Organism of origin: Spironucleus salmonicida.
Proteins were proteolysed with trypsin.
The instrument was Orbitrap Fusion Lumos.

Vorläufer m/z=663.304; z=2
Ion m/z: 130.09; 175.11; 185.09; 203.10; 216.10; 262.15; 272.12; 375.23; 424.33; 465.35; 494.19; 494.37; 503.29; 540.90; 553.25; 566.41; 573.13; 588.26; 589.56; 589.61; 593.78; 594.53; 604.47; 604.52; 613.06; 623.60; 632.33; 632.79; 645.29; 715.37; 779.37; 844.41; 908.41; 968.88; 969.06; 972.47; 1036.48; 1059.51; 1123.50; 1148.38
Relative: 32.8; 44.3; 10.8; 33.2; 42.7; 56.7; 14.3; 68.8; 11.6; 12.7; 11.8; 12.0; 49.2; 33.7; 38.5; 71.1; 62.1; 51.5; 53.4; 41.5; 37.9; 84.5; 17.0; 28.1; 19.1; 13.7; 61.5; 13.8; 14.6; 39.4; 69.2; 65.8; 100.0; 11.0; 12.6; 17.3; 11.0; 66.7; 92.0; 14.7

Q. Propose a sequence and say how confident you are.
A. TTSQEM[Oxidation]EQLSR
Reliability: high

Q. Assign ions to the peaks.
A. 175.11: a2 | 185.09: b2-H2O | 203.10: b2 | 216.10: int SQ | 262.15: y2 | 272.12: b3-H2O | 375.23: y3 | 503.29: y4 | 553.25: y9-H2O^2 | 632.33: y5 | 715.37: y6-CH4SO | 779.37: y6 | 844.41: y7-CH4SO | 908.41: y7 | 972.47: y8-CH4SO | 1036.48: y8 | 1059.51: y9-CH4SO | 1123.50: y9

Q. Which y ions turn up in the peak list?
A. y2, y3, y4, y5, y6, y7, y8 and y9.

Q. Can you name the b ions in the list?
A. b2.

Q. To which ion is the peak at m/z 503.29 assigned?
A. Identity of m/z 503.29: y4 - the last 4 residues (QLSR), charge 1+.

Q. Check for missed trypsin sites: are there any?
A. No missed cleavages.